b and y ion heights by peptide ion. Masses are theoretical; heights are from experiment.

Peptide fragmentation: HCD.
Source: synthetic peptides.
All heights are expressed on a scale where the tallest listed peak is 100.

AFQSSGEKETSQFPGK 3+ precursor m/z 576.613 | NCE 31
147.113 9 y1
204.134 9 y2
219.113 27 b2
301.187 100 y3
347.171 7 b3
448.255 19 y4
511.269 7 y9^2
575.791 1 y10^2
576.314 10 y5
604.301 12 y11^2
647.817 24 y12^2
663.346 13 y6
691.333 96 y13^2
755.363 61 y14^2
764.394 14 y7
828.897 10 y15^2
893.436 17 y8
1021.531 7 y9
1207.595 1 y11
1294.627 3 y12

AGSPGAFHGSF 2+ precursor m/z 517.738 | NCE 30
129.066 7 b2
166.086 8 y1
216.098 11 b3
253.118 3 y2
310.140 2 y3
410.193 100 y8^2
447.199 8 y4
453.709 9 y9^2
594.267 4 y5
665.304 7 y6
722.326 19 y7
819.378 26 y8
906.410 2 y9
963.432 3 y10

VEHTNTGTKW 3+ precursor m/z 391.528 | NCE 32
183.592 2 b3^2
205.097 65 y1
217.624 3 y3^2
229.118 14 b2
234.116 2 b4^2
246.134 2 y4^2
291.138 4 b5^2
296.658 3 y5^2
333.192 100 y2
341.661 3 b6^2
366.177 58 b3
434.240 32 y3
467.225 39 b4
472.733 16 y8^2
491.261 85 y4
537.254 22 y9^2
581.268 27 b5
592.309 28 y5
807.400 29 y7